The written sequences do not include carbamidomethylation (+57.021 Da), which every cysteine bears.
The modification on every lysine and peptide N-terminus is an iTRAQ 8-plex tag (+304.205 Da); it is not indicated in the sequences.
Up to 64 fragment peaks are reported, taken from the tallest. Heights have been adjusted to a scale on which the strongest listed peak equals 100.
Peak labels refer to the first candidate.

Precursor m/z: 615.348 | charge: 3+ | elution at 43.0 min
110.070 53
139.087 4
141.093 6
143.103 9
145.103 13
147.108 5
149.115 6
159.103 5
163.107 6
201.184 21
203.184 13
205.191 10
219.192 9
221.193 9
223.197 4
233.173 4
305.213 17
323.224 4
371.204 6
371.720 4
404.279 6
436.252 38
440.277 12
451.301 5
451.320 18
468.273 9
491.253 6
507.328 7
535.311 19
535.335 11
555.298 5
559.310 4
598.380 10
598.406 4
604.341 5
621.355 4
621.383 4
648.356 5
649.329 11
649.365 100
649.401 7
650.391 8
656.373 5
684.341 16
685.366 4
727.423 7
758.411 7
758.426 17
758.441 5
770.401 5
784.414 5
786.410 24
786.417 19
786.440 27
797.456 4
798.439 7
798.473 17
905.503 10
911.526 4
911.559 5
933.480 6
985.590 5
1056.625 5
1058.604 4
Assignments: [(451.320, "y1 +K"), (598.380, "y2 +F"), (727.423, "y3 +E"), (798.473, "y4 +A"), (911.559, "y5 +I"), (1058.604, "y6 +F"), (436.252, "b1 +M"), (535.311, "b2 +V"), (649.365, "b3 +N"), (786.417, "b4 +H"), (933.480, "b5 +F"), (559.310, "b7²⁺ +IA"), (507.328, "a2"), (621.355, "a3"), (758.426, "a4"), (110.070, "imm(H)"), (305.213, "whole tag")]
Possible sequences:
- MVNHFIAEFK: 0.99
Modified residues: only the fixed ones
Formula: C72[13C]14H134N20[15N]2O20S
Calculated mass: 1843.0276 Da
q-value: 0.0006
Precursor neutral mass: 1843.022 Da

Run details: The origin of the sample is Felis catus. The sample: time: 7 days post-infection. enzyme=trypsin. Source instrument: TripleTOF 5600.